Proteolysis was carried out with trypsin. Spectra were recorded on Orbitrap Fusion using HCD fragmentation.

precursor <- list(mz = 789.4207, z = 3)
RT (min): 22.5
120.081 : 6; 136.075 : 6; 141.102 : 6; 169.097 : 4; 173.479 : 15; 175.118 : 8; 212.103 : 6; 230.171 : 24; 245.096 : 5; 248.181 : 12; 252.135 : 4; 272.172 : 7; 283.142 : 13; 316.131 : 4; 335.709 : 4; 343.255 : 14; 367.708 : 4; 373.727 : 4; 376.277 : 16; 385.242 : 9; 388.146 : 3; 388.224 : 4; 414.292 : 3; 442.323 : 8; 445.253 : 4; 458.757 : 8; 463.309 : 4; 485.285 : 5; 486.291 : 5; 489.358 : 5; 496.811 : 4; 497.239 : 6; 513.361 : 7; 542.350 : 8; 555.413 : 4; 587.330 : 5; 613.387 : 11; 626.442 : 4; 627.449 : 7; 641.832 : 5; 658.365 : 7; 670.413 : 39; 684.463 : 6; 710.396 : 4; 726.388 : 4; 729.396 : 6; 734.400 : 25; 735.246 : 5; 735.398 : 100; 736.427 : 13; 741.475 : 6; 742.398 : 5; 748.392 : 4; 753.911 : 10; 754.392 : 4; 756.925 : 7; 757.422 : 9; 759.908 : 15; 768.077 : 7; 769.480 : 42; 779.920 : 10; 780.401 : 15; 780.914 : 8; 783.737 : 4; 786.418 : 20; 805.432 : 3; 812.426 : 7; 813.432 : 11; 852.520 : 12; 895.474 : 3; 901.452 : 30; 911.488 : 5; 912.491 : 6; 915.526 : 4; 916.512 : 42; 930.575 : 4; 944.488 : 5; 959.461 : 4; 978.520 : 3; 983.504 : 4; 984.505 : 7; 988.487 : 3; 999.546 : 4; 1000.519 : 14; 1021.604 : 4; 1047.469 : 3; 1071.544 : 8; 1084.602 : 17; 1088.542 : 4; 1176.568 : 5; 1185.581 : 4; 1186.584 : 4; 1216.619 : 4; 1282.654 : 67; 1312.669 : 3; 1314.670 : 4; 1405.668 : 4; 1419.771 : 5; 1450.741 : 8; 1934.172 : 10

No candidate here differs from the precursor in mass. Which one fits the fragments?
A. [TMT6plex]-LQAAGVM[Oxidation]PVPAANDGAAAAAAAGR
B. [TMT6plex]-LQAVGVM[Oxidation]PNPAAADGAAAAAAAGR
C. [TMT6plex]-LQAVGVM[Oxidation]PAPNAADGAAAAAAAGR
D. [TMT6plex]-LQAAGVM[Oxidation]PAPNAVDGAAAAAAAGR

D. Matched b and y ions stand at 14 for A, 9 for B, 9 for C and 20 for D.

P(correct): 99%
Fragment matches: {"y1+": 175.118, "whole tag": 230.171, "int(APN)": 283.142, "int(M[Oxidation]PA)": 316.131, "b1+": 343.255, "y5+": 445.253, "int(PNAVD)": 497.239, "b3+": 542.350, "y7+": 587.330, "b4+": 613.387, "y15++": 641.832, "y8+": 658.365, "b5+": 670.413, "y9+": 729.396, "b6+": 769.480, "parent-NH3+++": 783.737, "y10+": 786.418, "b7-CH4SO+": 852.520, "y11+": 901.452, "b7+": 916.512, "y12-NH3+": 983.504, "y12+": 1000.519, "y13+": 1071.544, "b9+": 1084.602, "y14+": 1185.581, "y14+ 13C": 1186.584, "y15+": 1282.654, "y17+": 1450.741}